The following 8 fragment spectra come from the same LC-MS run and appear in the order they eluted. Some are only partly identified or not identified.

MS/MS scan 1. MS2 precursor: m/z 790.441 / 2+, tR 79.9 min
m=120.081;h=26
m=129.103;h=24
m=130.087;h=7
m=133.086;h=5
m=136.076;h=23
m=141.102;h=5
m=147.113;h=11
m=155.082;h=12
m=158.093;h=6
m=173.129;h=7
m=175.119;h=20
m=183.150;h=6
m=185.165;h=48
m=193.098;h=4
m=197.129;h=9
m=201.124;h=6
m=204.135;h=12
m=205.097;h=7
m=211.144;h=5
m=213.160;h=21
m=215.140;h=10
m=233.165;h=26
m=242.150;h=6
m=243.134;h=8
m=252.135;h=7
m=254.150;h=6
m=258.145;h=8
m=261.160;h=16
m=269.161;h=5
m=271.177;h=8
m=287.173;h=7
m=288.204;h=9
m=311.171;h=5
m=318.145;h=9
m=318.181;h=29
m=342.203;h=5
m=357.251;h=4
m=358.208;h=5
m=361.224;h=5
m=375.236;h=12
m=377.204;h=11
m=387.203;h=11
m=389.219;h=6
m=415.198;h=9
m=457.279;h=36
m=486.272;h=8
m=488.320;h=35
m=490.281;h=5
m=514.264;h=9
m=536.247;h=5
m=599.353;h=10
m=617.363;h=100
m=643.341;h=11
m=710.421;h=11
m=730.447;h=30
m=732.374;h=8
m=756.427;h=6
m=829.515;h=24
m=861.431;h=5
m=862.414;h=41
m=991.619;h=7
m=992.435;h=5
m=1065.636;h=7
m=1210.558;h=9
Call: [Carbamidomethyl]-TKNNPVLIGEPGVGK
Posterior probability: 0.40
Assigned peaks: 147.113 -> y1, 204.135 -> y2, 457.279 -> y5, 643.341 -> y7, 756.427 -> y8, 1065.636 -> y11, 287.173 -> b2, 129.103 -> y1-H2O, 130.087 -> y1-NH3, 269.161 -> b2-H2O

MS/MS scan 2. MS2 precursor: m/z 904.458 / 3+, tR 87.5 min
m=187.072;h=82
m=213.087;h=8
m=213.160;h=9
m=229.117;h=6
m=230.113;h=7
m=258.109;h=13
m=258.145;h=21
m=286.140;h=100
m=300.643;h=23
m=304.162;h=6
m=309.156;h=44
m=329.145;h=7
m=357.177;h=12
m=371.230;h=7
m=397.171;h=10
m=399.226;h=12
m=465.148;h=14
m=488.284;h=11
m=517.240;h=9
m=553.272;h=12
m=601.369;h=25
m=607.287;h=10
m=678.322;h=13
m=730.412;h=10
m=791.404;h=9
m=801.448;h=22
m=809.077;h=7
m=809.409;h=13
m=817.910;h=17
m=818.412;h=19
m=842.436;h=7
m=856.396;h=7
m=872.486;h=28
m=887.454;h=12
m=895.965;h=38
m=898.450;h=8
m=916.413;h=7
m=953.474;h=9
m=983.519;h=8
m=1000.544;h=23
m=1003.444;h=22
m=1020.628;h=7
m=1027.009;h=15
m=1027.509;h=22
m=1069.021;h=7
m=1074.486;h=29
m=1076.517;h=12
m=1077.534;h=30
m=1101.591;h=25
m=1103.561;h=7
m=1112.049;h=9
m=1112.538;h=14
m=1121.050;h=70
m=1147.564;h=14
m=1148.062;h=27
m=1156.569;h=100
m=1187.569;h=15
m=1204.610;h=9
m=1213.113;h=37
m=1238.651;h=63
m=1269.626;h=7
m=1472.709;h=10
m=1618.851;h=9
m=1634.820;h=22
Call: GEVIASTFDRPPSDHTQAAELAIER via the M+1 peak
Posterior probability: 0.99
Intensity explained: 76%
From protein: Transcription termination factor Rho (rho, I7G6F1)
Assigned peaks: 304.162 -> y2, 488.284 -> y4, 601.369 -> y5, 730.412 -> y6, 801.448 -> y7, 872.486 -> y8, 1000.544 -> y9, 1101.591 -> y10, 1238.651 -> y11, 1634.820 -> y15, 817.910 -> y15^2+, 895.965 -> y16^2+, 953.474 -> y17^2+, 1027.009 -> y18^2+, 1077.534 -> y19^2+, 1121.050 -> y20^2+, 1156.569 -> y21^2+, 1213.113 -> y22^2+, 809.077 -> y22^3+, 187.072 -> b2, 286.140 -> b3, 399.226 -> b4, 1472.709 -> b14, 1112.049 -> b21^2+, 1147.564 -> b22^2+, 983.519 -> y9-NH3, 887.454 -> y16-NH3^2+, 1069.021 -> y19-NH3^2+, 1112.538 -> y20-NH3^2+, 1148.062 -> y21-NH3^2+, 1204.610 -> y22-NH3^2+, 258.145 -> a3, 371.230 -> a4, 898.450 -> parent-NH3^3+, 213.160 -> internal VI, 229.117 -> internal EV, 230.113 -> internal TQ, 397.171 -> internal PPSD, 809.409 -> y22^3+ M+1, 818.412 -> y15^2+ M+1, 1027.509 -> y18^2+ M+1

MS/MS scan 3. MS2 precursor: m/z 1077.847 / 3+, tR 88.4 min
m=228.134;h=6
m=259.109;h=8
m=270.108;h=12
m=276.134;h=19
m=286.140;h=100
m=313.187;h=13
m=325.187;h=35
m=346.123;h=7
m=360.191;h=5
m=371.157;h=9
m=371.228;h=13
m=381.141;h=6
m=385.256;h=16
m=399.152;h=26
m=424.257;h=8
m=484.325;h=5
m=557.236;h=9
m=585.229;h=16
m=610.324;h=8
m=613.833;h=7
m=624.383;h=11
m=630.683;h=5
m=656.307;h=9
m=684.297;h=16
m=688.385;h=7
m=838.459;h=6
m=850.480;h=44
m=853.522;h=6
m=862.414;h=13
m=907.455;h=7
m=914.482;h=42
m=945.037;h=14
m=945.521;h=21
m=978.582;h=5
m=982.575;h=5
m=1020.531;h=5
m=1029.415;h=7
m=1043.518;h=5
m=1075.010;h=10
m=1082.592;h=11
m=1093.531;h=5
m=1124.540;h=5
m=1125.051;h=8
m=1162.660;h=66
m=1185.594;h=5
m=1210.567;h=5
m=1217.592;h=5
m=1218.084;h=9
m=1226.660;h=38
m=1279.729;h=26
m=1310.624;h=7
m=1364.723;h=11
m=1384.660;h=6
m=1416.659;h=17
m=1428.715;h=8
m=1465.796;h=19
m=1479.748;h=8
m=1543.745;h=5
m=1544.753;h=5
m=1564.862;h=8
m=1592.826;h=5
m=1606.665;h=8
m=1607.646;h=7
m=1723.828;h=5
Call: VADLPDGEWVTEDFLDSDPSKPEGM[Oxidation]VPIR via the M+1 peak
Posterior probability: 0.90
Intensity explained: 63%
From protein: N-methylhydantoinase (MSMEI_3878, I7GB01)
Assigned peaks: 385.256 -> y3, 484.325 -> y4, 688.385 -> y6, 914.482 -> y8, 1226.660 -> y11, 613.833 -> y11^2+, 1428.715 -> y13, 1543.745 -> y14, 1075.010 -> y19^2+, 1124.540 -> y20^2+, 1217.592 -> y21^2+, 1310.624 -> y23^2+, 1416.659 -> y25^2+, 286.140 -> b3, 624.383 -> y6-CH4SO, 850.480 -> y8-CH4SO, 978.582 -> y9-CH4SO, 1162.660 -> y11-CH4SO, 1364.723 -> y13-CH4SO, 1479.748 -> y14-CH4SO, 1592.826 -> y15-CH4SO, 1185.594 -> y21-CH4SO^2+, 1384.660 -> y25-CH4SO^2+, 270.108 -> internal PDG, 313.187 -> internal PSK, 346.123 -> internal TED, 399.152 -> internal PDGE, 585.229 -> internal PDGEW, 684.297 -> internal PDGEWV, 1125.051 -> y20^2+ M+1, 1218.084 -> y21^2+ M+1, 1544.753 -> y14 M+1

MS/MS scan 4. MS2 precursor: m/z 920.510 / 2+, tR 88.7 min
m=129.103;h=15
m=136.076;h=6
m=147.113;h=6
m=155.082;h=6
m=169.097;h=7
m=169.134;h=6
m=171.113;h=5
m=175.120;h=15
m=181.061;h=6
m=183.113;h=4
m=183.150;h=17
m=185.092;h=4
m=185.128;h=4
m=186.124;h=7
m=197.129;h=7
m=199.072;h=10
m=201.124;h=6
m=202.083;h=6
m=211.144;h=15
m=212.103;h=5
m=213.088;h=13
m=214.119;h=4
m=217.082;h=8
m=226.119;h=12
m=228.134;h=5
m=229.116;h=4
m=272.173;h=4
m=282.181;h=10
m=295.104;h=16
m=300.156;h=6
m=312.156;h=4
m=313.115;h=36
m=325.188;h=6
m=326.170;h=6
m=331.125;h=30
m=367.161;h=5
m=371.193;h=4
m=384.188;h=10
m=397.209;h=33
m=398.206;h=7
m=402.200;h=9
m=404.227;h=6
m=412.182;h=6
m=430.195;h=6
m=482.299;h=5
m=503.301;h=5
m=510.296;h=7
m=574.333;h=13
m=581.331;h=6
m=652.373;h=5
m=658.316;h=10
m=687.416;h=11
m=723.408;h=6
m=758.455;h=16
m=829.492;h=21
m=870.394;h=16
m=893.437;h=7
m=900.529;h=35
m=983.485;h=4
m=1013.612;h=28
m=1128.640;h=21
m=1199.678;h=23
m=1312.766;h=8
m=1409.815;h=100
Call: ESNVPLADIAAALAVQTR via the M+1 peak
Posterior probability: 0.99
Intensity explained: 73%
From protein: ATP-dependent RNA helicase DeaD (deaD, A0R2A4)
Assigned peaks: 175.120 -> y1, 404.227 -> y3, 574.333 -> y5, 687.416 -> y6, 758.455 -> y7, 829.492 -> y8, 900.529 -> y9, 1013.612 -> y10, 1128.640 -> y11, 1199.678 -> y12, 1312.766 -> y13, 1409.815 -> y14, 217.082 -> b2, 331.125 -> b3, 430.195 -> b4, 199.072 -> b2-H2O, 313.115 -> b3-H2O, 412.182 -> b4-H2O, 402.200 -> a4, 169.134 -> internal VP-CO, 171.113 -> internal AV, 183.150 -> internal PL-CO, 185.128 -> internal LA, 186.124 -> internal NV-CO, 197.129 -> internal VP, 202.083 -> internal SN, 211.144 -> internal PL, 214.119 -> internal NV, 228.134 -> internal VQ, 282.181 -> internal PLA, 300.156 -> internal LAD, 371.193 -> internal ADIA, 397.209 -> internal PLAD, 398.206 -> internal SNVP, 510.296 -> internal PLADI, 581.331 -> internal PLADIA

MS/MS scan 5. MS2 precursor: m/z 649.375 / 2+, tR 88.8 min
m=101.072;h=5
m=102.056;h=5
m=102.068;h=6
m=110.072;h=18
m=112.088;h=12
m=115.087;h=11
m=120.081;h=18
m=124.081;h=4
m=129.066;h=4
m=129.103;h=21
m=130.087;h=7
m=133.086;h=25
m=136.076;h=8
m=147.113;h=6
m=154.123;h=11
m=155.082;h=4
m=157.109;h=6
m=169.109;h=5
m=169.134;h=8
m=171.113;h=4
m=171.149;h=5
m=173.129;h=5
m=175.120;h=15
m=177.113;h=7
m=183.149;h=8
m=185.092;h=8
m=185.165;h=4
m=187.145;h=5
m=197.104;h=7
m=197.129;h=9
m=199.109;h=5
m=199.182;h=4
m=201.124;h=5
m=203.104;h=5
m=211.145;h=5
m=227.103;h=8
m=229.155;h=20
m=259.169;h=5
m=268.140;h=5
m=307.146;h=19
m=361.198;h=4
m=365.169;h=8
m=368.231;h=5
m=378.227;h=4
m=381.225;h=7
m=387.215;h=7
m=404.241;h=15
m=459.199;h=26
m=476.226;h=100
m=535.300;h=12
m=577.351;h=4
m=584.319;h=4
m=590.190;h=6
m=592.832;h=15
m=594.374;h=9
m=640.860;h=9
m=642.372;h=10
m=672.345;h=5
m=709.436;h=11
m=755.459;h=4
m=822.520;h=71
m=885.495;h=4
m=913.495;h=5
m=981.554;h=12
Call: RGFDPVLGARPL
Posterior probability: 0.80
Assigned peaks: 229.155 -> y2, 822.520 -> y8, 361.198 -> b3, 476.226 -> b4, 672.345 -> b6, 913.495 -> b9, 535.300 -> b10^2+, 211.145 -> y2-H2O, 368.231 -> y3-NH3, 197.104 -> b2-NH3, 459.199 -> b4-NH3, 885.495 -> a9, 640.860 -> parent-NH3^2+, 101.072 -> internal GA-CO, 129.066 -> internal GA, 169.134 -> internal PV-CO, 171.113 -> internal LG, 197.129 -> internal PV, 594.374 -> internal PVLGAR, 112.088 -> imm. R-NH3, 120.081 -> imm. F

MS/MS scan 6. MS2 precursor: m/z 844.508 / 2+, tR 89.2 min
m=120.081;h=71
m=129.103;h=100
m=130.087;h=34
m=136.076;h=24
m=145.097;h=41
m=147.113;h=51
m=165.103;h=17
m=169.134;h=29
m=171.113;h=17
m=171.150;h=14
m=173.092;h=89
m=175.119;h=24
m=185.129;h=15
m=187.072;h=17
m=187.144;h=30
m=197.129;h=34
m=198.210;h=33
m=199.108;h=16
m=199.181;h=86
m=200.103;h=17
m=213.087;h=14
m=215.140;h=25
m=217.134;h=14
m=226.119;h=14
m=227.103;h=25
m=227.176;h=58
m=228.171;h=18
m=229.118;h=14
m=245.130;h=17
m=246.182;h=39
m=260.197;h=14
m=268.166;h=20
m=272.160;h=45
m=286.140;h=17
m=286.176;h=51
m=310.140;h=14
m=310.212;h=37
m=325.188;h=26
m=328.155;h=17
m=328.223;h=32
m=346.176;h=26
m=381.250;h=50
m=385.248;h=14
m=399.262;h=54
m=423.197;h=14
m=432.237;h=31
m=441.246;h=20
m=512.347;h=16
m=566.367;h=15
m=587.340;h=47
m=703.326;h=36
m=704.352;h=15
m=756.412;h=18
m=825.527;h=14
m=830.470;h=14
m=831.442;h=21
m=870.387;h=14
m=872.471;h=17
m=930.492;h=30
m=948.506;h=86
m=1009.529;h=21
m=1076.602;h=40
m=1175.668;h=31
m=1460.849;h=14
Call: LITAIVKPFTLEDVK via the M+1 peak
Posterior probability: 0.99
Intensity explained: 50%
From protein: Nitrogen regulatory protein P-II (MSMEG_2426, A0QV28)
Assigned peaks: 147.113 -> y1, 246.182 -> y2, 948.506 -> y8, 1076.602 -> y9, 1175.668 -> y10, 1460.849 -> y13, 227.176 -> b2, 328.223 -> b3, 399.262 -> b4, 512.347 -> b5, 129.103 -> y1-H2O, 130.087 -> y1-NH3, 228.171 -> y2-H2O, 930.492 -> y8-H2O, 310.212 -> b3-H2O, 381.250 -> b4-H2O, 199.181 -> a2, 268.166 -> internal ITA-H2O, 286.176 -> internal ITA, 346.176 -> internal PFT, 385.248 -> internal TAIV, 120.081 -> imm. F

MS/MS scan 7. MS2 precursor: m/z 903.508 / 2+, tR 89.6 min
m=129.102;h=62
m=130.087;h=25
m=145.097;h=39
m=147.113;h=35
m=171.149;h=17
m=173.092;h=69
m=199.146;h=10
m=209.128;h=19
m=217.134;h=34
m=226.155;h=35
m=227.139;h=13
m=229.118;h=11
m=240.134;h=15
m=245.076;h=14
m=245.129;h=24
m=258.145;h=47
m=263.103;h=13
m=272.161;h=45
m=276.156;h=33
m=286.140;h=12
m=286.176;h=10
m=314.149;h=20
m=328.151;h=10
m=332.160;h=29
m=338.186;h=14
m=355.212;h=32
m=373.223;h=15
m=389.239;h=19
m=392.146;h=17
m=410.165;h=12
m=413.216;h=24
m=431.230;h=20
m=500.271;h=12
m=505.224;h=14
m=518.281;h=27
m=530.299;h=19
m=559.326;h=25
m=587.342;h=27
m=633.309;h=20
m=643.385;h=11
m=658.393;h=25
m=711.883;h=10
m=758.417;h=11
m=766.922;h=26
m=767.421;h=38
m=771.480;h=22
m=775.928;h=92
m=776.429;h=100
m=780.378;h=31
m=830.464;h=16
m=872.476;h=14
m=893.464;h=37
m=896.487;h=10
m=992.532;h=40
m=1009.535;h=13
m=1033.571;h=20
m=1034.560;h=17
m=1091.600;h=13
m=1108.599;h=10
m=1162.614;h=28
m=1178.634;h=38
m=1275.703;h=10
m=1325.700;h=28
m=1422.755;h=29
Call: RKPFWVVLFDEIEK
Posterior probability: 0.75
Assigned peaks: 147.113 -> y1, 276.156 -> y2, 389.239 -> y3, 518.281 -> y4, 633.309 -> y5, 780.378 -> y6, 893.464 -> y7, 992.532 -> y8, 1091.600 -> y9, 129.102 -> y1-H2O, 130.087 -> y1-NH3, 258.145 -> y2-H2O, 500.271 -> y4-H2O, 373.223 -> internal KPF, 392.146 -> internal FDE

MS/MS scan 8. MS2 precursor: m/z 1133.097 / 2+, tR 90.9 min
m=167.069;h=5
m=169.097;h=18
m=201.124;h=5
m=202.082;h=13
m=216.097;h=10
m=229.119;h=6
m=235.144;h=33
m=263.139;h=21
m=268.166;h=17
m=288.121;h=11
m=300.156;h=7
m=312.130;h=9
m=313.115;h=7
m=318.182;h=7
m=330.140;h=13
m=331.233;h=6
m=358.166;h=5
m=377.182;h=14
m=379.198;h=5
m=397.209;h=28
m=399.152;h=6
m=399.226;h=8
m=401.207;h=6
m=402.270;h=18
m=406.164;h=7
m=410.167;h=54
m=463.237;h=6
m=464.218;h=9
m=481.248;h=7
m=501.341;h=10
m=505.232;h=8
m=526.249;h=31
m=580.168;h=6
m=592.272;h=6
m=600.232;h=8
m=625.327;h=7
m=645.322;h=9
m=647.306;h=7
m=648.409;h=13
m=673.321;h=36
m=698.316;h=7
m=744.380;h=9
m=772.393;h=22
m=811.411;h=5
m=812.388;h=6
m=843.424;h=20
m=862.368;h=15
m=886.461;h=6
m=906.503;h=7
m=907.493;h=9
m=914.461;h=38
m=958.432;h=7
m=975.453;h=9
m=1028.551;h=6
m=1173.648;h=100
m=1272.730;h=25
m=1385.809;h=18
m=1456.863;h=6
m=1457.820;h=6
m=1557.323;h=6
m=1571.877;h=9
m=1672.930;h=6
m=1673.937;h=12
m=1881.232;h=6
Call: YVNSQTDALVPAVEEFVAAIK via the M+1 peak
Posterior probability: 0.99
Intensity explained: 61%
From protein: UPF0409 lipoprotein (MSMEI_5270, I7FS93)
Assigned peaks: 331.233 -> y3, 402.270 -> y4, 501.341 -> y5, 648.409 -> y6, 906.503 -> y8, 1173.648 -> y11, 1272.730 -> y12, 1385.809 -> y13, 1456.863 -> y14, 1571.877 -> y15, 1672.930 -> y16, 263.139 -> b2, 377.182 -> b3, 464.218 -> b4, 592.272 -> b5, 862.368 -> b8-NH3, 975.453 -> b9-NH3, 235.144 -> a2, 268.166 -> internal VPA, 288.121 -> internal TDA, 300.156 -> internal DAL, 312.130 -> internal NSQ-H2O, 318.182 -> internal FVA, 330.140 -> internal NSQ, 397.209 -> internal PAVE, 399.226 -> internal DALV, 401.207 -> internal TDAL, 406.164 -> internal EEF, 505.232 -> internal VEEF, 526.249 -> internal PAVEE, 673.321 -> internal PAVEEF, 1673.937 -> y16 M+1

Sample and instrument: Sample origin: Mycolicibacterium smegmatis MC2 155. Experimental condition: strain: MC2155; treatment: anti-FLAG co-immunoprecipitation. enzyme=trypsin. Instrument: Q Exactive.